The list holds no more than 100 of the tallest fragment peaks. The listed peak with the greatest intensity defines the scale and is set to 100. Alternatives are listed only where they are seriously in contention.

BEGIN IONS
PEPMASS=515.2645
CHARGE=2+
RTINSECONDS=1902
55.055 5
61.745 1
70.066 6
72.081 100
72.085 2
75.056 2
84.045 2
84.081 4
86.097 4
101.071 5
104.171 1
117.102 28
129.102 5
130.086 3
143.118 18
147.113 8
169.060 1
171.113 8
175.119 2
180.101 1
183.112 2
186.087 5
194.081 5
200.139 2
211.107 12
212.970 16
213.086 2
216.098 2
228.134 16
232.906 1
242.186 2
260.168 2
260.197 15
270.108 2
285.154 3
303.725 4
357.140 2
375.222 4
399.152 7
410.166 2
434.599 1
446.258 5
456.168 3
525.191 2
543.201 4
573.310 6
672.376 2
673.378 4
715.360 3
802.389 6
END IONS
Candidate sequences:
- VQSGPDADIK (0.99)
PTMs: none; Chemical formula: C43H72N12O17; Precursor error: +0.6 ppm; Bond coverage: 6 of 9; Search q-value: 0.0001; Source protein: Large ribosomal subunit protein uL2 (rplB, A0A3F3HFL8); Location: 116-125; Precursor neutral mass: 1028.514 Da
Annotation:
147.11,y1
260.20,y2
375.22,y3
446.26,y4
715.36,y7
802.39,y8
228.13,b2
129.10,y1-H2O
130.09,y1-NH3
242.19,y2-H2O
211.11,b2-NH3
200.14,a2
213.09,internal PD
216.10,internal QS
270.11,internal GPD
357.14,internal SGPD
399.15,internal PDAD
70.07,immonium P
72.08,immonium V
84.05,immonium Q-NH3
84.08,immonium K-NH3
86.10,immonium L/I
101.07,immonium Q

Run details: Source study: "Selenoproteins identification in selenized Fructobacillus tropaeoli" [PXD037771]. Sample species: Fructobacillus tropaeoli. The sample: strain: CRL 2034; material: cell-free extract; medium: MRSf; time: 24 h growth; extract: size-exclusion chromatography selenium peak fraction, trypsin digest. The peptides result from digestion with trypsin. Fragment spectra were generated by HCD and measured on Q Exactive HF.